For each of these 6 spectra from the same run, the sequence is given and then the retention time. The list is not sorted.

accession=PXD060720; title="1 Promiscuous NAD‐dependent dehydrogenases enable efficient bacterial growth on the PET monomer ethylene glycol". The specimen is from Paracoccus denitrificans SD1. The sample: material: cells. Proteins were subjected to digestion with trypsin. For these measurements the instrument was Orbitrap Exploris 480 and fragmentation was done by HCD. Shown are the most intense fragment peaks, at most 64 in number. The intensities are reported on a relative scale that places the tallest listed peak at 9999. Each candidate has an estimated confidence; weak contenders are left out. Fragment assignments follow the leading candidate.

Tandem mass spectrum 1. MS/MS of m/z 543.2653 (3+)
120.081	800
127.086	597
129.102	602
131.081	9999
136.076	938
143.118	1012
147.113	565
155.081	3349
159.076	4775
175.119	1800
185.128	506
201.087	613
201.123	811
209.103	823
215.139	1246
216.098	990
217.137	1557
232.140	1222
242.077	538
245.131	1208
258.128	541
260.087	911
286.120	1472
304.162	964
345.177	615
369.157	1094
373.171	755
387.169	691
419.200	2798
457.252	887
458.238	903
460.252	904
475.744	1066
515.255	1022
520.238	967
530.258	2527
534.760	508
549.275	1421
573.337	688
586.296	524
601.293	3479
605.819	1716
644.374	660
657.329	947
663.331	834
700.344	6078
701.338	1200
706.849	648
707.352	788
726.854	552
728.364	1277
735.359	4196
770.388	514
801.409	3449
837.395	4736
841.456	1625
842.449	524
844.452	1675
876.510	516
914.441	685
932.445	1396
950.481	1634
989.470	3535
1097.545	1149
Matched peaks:
| m/z | ion |
|---|---|
| 175.119 | y1 |
| 232.140 | y2 |
| 458.238 | y4 |
| 515.255 | y5 |
| 258.128 | y5 2+ |
| 700.344 | y7 |
| 837.395 | y8 |
| 419.200 | y8 2+ |
| 950.481 | y9 |
| 475.744 | y9 2+ |
| 1097.545 | y10 |
| 549.275 | y10 2+ |
| 605.819 | y11 2+ |
| 663.331 | y12 2+ |
| 706.849 | y13 2+ |
| 735.359 | y14 2+ |
| 159.076 | b2 |
| 216.098 | b3 |
| 726.854 | y14-NH3 2+ |
| 131.081 | a2 |
| 127.086 | internal GP-CO |
| 155.081 | internal GP |
| 242.077 | internal GSD-H2O |
| 260.087 | internal GSD |
| 373.171 | internal GSDI |
| 120.081 | F immonium |
| 707.352 | y13 2+ isotope |
Likeliest peptide: SAGSDIFIHGQGPEGR, high
tR = 35.1 min

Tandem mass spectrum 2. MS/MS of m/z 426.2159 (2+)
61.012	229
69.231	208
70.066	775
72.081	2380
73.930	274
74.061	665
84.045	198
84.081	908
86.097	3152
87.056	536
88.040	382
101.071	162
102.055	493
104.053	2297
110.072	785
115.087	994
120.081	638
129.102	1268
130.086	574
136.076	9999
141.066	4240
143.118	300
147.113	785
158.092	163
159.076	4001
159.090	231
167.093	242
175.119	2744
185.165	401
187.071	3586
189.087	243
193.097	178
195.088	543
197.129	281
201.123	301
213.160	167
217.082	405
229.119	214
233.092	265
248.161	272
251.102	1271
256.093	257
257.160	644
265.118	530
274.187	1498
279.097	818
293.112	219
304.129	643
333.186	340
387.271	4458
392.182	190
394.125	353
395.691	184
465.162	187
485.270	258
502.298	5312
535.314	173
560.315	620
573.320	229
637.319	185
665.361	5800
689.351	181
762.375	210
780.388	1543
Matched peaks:
| m/z | ion |
|---|---|
| 175.119 | y1 |
| 274.187 | y2 |
| 387.271 | y3 |
| 502.298 | y4 |
| 665.361 | y5 |
| 333.186 | y5 2+ |
| 780.388 | y6 |
| 187.071 | b2 |
| 465.162 | b4 |
| 158.092 | y1-NH3 |
| 257.160 | y2-NH3 |
| 485.270 | y4-NH3 |
| 762.375 | y6-H2O |
| 159.076 | a2 |
| 185.165 | internal IV-CO |
| 201.123 | internal DI-CO |
| 213.160 | internal IV |
| 229.119 | internal DI |
| 251.102 | internal DY-CO |
| 279.097 | internal DY |
| 392.182 | internal YDI |
| 394.125 | internal DYD |
| 72.081 | V immonium |
| 86.097 | L/I immonium |
| 88.040 | D immonium |
| 136.076 | Y immonium |
Likeliest peptide: ADYDIVR, high
tR = 28.1 min

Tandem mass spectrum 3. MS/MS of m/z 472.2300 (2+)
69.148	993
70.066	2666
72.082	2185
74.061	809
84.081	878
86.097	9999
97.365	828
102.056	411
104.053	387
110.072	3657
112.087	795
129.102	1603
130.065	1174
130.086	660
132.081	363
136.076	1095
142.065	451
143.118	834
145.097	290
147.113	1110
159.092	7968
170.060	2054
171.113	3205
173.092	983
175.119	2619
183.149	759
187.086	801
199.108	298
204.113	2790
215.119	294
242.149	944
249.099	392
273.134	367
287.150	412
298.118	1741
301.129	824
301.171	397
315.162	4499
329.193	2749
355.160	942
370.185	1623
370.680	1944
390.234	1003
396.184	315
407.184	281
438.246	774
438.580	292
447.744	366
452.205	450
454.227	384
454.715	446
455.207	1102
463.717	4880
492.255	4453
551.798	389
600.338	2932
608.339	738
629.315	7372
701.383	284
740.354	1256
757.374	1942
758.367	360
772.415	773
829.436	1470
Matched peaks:
| m/z | ion |
|---|---|
| 175.119 | y1 |
| 329.193 | y3 |
| 492.255 | y4 |
| 629.315 | y5 |
| 315.162 | y5 2+ |
| 757.374 | y6 |
| 452.205 | b3 |
| 740.354 | y6-NH3 |
| 370.680 | y6-NH3 2+ |
| 298.118 | b2-NH3 |
| 287.150 | a2 |
| 463.717 | parent-NH3 2+ |
| 273.134 | internal HY-CO |
| 301.129 | internal HY |
| 455.207 | internal HYGP |
| 70.066 | P immonium |
| 110.072 | H immonium |
| 112.087 | R-NH3 immonium |
| 136.076 | Y immonium |
| 159.092 | W immonium |
Likeliest peptide: WQHYGPR, high
Apparently also in the isolation window: LGATPEQVK (2+), giving y1 147.113, b2 171.113, b3 242.149, y5 600.338, y6 701.383, y7 772.415, y8 829.436
tR = 17.3 min

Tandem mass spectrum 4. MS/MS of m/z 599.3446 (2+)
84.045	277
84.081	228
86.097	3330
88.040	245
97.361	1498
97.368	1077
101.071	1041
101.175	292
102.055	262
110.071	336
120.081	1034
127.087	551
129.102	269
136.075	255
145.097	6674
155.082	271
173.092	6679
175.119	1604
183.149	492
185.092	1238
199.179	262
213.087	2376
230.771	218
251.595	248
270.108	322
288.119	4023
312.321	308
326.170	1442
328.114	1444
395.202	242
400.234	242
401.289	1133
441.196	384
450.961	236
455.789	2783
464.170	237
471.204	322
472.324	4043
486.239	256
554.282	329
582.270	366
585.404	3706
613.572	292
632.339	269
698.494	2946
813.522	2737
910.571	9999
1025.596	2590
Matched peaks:
| m/z | ion |
|---|---|
| 175.119 | y1 |
| 401.289 | y3 |
| 472.324 | y4 |
| 585.404 | y5 |
| 698.494 | y6 |
| 813.522 | y7 |
| 910.571 | y8 |
| 455.789 | y8 2+ |
| 1025.596 | y9 |
| 173.092 | b2 |
| 288.119 | b3 |
| 155.082 | b2-H2O |
| 270.108 | b3-H2O |
| 145.097 | a2 |
| 185.092 | internal DP-CO |
| 213.087 | internal DP |
| 326.170 | internal PDL |
| 328.114 | internal DPD |
| 441.196 | internal DPDL |
| 86.097 | L/I immonium |
| 88.040 | D immonium |
Likeliest peptide: TADPDLIALLR, high
tR = 84.7 min

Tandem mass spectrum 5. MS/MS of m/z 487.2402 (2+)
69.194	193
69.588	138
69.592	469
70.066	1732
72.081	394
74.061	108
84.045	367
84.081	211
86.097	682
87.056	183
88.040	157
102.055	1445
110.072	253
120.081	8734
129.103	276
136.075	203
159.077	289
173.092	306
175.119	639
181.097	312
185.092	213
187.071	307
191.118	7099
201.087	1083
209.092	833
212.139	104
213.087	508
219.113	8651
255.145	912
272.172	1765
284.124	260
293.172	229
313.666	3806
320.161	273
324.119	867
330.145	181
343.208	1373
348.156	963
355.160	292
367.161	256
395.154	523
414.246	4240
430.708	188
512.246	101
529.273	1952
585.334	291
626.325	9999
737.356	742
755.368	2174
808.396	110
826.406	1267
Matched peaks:
| m/z | ion |
|---|---|
| 175.119 | y1 |
| 272.172 | y2 |
| 343.208 | y3 |
| 414.246 | y4 |
| 529.273 | y5 |
| 626.325 | y6 |
| 313.666 | y6 2+ |
| 755.368 | y7 |
| 826.406 | y8 |
| 219.113 | b2 |
| 348.156 | b3 |
| 255.145 | y2-NH3 |
| 512.246 | y5-NH3 |
| 737.356 | y7-H2O |
| 808.396 | y8-H2O |
| 330.145 | b3-H2O |
| 191.118 | a2 |
| 320.161 | a3 |
| 159.077 | internal DA-CO |
| 173.092 | internal AE-CO |
| 185.092 | internal PD-CO |
| 187.071 | internal DA |
| 201.087 | internal AE |
| 213.087 | internal PD |
| 284.124 | internal PDA |
| 355.160 | internal PDAA |
| 70.066 | P immonium |
| 84.045 | E-H2O immonium |
| 88.040 | D immonium |
| 102.055 | E immonium |
| 120.081 | F immonium |
Likeliest peptide: FAEPDAAPR, high
tR = 21.8 min

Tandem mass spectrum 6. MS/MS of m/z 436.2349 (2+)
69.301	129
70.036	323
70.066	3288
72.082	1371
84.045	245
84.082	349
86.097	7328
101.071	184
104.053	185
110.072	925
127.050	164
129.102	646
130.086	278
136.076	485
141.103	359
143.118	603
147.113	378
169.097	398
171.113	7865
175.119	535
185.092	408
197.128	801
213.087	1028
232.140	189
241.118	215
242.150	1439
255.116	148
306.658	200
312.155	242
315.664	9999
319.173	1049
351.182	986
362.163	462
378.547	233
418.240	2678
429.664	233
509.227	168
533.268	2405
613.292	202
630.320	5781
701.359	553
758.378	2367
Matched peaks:
| m/z | ion |
|---|---|
| 175.119 | y1 |
| 232.140 | y2 |
| 319.173 | y3 |
| 418.240 | y4 |
| 533.268 | y5 |
| 630.320 | y6 |
| 315.664 | y6 2+ |
| 701.359 | y7 |
| 351.182 | y7 2+ |
| 758.378 | y8 |
| 171.113 | b2 |
| 242.150 | b3 |
| 613.292 | y6-NH3 |
| 306.658 | y6-H2O 2+ |
| 143.118 | a2 |
| 141.103 | internal AP-CO |
| 169.097 | internal AP |
| 185.092 | internal PD-CO |
| 213.087 | internal PD |
| 312.155 | internal PDV |
| 70.066 | P immonium |
| 72.082 | V immonium |
| 86.097 | L/I immonium |
Likeliest peptide: LGAPDVSGR, high
tR = 20.5 min